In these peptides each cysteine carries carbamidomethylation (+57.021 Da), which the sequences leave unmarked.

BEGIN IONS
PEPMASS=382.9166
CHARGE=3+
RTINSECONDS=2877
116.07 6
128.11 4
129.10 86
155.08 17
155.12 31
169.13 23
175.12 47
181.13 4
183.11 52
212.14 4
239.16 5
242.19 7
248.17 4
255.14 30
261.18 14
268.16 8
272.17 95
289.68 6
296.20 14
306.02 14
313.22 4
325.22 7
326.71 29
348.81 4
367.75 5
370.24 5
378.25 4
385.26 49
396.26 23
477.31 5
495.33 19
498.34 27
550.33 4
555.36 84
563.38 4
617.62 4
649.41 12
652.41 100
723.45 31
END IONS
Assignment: (+26.02)-VGLKAPGIIPR (highly likely, 90%)
Mods: an acetaldehyde adduct on the N-terminus | Calculated monoisotopic mass: 1145.7285 Da | Precursor mass error: -0.4 ppm | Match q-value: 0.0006 | Species: Homo sapiens
Annotated peaks:
internal-PG 155.08
a2 155.12
y1 175.12
b2 183.11
b5-H2O^2+ 239.16
internal-LK 242.19
b5^2+ 248.17
y2-NH3 255.14
internal-PGI 268.16
y2 272.17
b3 296.20
internal-LKA 313.22
y6^2+ 326.71
internal-GLKA 370.24
y3 385.26
b5-H2O 477.31
b5 495.33
y4 498.34
y5 555.36
b7 649.41
y6 652.41
y7 723.45

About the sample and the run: Sample: Homo sapiens. Sample details: run type: fraction series; material: kidney cortex biopsy, pooled; fraction: gel slice 13. Digestion of the proteins employed trypsin. The data come from Q Exactive HF.